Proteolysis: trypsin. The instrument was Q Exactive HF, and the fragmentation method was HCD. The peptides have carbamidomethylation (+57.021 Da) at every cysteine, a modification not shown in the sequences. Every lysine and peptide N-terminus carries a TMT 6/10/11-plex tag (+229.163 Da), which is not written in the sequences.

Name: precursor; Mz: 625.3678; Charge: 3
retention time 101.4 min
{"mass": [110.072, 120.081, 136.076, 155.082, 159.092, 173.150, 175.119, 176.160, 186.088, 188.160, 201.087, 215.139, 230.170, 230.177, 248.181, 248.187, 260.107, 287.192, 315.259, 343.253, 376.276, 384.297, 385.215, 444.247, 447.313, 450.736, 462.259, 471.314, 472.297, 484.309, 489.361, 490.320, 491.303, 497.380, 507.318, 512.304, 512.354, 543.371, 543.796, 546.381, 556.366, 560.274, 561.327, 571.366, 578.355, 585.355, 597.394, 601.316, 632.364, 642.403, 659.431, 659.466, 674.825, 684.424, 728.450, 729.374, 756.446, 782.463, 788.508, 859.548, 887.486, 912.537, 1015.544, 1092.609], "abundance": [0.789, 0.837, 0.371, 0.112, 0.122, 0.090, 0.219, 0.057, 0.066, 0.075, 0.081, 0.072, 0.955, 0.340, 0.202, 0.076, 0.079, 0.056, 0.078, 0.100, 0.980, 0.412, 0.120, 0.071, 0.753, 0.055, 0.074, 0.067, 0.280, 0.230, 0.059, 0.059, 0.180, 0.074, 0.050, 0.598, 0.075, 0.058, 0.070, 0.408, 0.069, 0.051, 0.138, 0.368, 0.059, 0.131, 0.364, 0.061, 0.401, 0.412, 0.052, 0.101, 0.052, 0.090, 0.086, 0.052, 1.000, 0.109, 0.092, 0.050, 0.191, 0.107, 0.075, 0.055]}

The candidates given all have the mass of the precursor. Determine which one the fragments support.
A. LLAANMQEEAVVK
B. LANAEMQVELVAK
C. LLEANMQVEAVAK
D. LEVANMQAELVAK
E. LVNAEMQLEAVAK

Answer: D
b and y ions with a match: 2 for A, 6 for B, 4 for C, 13 for D and 9 for E.

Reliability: confident, 99%
Peak assignments: 230.170 = intact tag, 315.259 = a1, 343.253 = b1, 376.276 = y1, 447.313 = y2, 472.297 = b2, 543.371 = a3, 546.381 = y3, 571.366 = b3, 642.403 = b4, 659.466 = y4, 728.450 = a5, 756.446 = b5, 788.508 = y5, 859.548 = y6, 887.486 = b6, 1015.544 = b7